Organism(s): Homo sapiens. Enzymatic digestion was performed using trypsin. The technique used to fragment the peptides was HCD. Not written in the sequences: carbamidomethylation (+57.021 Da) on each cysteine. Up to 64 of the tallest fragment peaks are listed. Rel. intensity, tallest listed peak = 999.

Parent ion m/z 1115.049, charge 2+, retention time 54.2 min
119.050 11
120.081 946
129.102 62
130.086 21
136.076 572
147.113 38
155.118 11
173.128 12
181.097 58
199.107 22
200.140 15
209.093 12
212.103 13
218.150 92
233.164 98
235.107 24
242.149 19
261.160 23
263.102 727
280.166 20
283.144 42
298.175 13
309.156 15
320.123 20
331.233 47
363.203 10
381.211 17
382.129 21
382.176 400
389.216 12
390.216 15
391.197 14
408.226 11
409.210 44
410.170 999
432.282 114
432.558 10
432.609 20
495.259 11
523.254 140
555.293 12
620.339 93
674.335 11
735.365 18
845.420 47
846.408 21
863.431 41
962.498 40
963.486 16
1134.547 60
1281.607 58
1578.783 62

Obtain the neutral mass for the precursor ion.
2228.083 Da [(m/z − 1.00728) × 2].

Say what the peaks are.
147.113: y1 +K | 218.150: y2 +A | 331.233: y3 +I | 432.282: y4 +T | 620.339: y6 +GM | 735.365: y7 +D | 863.431: y8 +Q | 962.498: y9 +V | 1134.547: y11 +GD | 1281.607: y12 +F | 1578.783: y15 +PTV | 263.102: b2 +[+42.0106]-GY | 410.170: b3 +F | 523.254: b4 +I | 129.102: y1-H2O | 130.086: y1-NH3 | 200.140: y2-H2O | 845.420: y8-H2O | 846.408: y8-NH3 | 235.107: a2 | 382.176: a3 | 495.259: a4 | 181.097: int(PT-H2O) | 199.107: int(PT) | 233.164: int(FI-CO) | 242.149: int(IQ) | 261.160: int(FI) | 280.166: int(PTV-H2O) | 298.175: int(PTV) | 320.123: int(FGD) | 389.216: int(FIQ) | 120.081: imm. F | 136.076: imm. Y

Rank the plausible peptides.
[+42.0106]-GYFIQPTVFGDVQDGMTIAK (prob. 99%)

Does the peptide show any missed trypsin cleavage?
The peptide contains none.

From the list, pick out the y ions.
y1, y2, y3, y4, y6, y7, y8, y9, y11, y12 and y15.